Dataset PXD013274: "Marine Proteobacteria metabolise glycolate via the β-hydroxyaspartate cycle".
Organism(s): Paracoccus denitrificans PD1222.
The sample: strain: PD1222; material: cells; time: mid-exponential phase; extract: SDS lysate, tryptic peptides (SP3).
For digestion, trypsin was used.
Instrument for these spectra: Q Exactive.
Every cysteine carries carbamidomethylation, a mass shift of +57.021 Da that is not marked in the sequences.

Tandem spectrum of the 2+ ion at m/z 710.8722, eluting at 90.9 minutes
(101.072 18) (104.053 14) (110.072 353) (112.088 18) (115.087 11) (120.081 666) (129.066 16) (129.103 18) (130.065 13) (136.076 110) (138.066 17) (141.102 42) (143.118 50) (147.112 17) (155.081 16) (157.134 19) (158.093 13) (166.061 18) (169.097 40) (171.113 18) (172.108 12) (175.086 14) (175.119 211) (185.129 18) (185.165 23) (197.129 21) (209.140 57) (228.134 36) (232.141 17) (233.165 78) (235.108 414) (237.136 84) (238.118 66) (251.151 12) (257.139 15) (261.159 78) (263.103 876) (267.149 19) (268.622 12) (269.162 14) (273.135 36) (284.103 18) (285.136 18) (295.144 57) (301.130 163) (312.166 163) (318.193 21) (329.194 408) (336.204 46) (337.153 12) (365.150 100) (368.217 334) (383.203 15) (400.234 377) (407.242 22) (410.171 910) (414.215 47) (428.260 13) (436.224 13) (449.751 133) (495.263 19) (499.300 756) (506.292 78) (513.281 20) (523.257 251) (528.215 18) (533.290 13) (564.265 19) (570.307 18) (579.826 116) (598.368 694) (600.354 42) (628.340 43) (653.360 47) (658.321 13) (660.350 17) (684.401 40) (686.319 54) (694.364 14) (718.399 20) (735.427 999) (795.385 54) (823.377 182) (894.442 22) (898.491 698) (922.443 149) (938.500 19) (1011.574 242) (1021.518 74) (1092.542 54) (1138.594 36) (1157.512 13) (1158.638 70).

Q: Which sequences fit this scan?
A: DFFLYHVVAPGR
Confidence in the match: secure

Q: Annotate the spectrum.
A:
mz,ion
735.427,y_7
410.171,b_3
263.103,b_2
499.300,y_5
898.491,y_8
598.368,y_6
120.081,imm. F
235.108,a_2
329.194,y_3
400.234,y_4
110.072,imm. H
368.217,y_7 2+
523.257,b_4
1011.574,y_9
175.119,y_1
823.377,b_6
301.130,YH internal
312.166,y_3-NH3
922.443,b_7
449.751,y_8 2+
579.826,y_10 2+
136.076,imm. Y
237.136,HV internal
233.165,FL-CO internal
506.292,y_9 2+
261.159,FL internal
1021.518,b_8
1158.638,y_10
209.140,HV-CO internal
295.144,FF internal
686.319,b_5
795.385,a_6
143.118,VA-CO internal
414.215,LYH internal
653.360,y_11 2+
336.204,HVV internal
141.102,AP-CO internal
169.097,AP internal
273.135,YH-CO internal
407.242,HVVA internal
718.399,y_7-NH3
513.281,LYHV internal
495.263,a_4
267.149,FF-CO internal
112.088,imm. R-NH3
171.113,VA internal
232.141,y_2
155.081,PG internal
383.203,y_4-NH3
658.321,a_5
158.093,y_1-NH3

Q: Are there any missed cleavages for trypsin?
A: No, none.

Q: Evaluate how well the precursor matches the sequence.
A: The m/z calculates to 710.8722, so the error is -0.1 ppm.

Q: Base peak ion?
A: The ion y_7 accounts for m/z 735.427: the last 7 residues (HVVAPGR), charge 1+.

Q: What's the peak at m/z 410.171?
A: m/z: 410.171 | Ion: b_3 | Description: the first 3 residues (DFF), charge 1+